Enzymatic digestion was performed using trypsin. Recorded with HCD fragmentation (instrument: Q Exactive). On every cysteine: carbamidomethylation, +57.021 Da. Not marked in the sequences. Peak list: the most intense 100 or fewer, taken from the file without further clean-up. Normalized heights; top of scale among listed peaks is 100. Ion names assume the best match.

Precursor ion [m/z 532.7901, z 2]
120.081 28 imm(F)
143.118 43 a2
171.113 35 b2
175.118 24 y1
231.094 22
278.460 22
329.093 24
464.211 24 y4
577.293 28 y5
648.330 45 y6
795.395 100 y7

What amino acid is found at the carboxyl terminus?
The residue is arginine (R).

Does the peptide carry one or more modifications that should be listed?
Negative.

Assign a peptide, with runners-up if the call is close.
GLVFAISSDR
Probability correct: 99%

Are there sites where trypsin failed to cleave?
Zero missed sites.

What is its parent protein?
Serine/threonine-protein kinase DCLK2 (DCLK2, Q8N568), residues 86 to 95.